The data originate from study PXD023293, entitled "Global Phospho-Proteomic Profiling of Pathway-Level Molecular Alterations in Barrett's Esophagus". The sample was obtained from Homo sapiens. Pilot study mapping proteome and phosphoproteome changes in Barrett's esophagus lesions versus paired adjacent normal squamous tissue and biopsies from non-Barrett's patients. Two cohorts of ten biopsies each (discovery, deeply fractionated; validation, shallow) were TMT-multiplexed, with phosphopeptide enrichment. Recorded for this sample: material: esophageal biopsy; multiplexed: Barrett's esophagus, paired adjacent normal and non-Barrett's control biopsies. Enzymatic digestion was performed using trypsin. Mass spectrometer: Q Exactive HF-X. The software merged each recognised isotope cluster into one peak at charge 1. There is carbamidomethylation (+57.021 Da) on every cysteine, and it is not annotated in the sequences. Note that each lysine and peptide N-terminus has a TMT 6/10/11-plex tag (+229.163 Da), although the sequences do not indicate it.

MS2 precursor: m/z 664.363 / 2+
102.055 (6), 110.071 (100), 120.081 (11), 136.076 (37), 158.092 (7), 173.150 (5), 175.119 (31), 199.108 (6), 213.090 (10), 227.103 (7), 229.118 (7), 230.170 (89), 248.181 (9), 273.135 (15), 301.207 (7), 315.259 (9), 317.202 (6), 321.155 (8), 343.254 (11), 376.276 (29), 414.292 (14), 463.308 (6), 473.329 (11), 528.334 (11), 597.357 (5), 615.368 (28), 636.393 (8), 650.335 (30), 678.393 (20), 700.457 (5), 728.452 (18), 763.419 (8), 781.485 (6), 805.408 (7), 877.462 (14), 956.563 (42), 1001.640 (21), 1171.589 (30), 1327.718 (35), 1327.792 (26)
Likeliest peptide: SFADINLYR
Conf.: very high, 99%
Modifications: only the fixed ones; Elemental formula: C58[13C]4H95N14[15N]O17; Explained intensity: 39%; Cleavages seen: 5 of 8; From protein: GTPase NRas (NRAS, P01111); Taxon: Homo sapiens; Measured neutral mass: 1326.711 Da; Order taken from the database: F2-D4, L7-Y8
Fragment ions: 120.081 (imm(F)) | 136.076 (imm(Y)) | 158.092 (y1-NH3+) | 175.119 (y1+) | 230.170 (tag ion) | 317.202 (b1+) | 321.155 (y2-NH3+) | 650.335 (b4+) | 678.393 (y5+) | 763.419 (b5+) | 877.462 (b6+) | 1327.718 (parent+)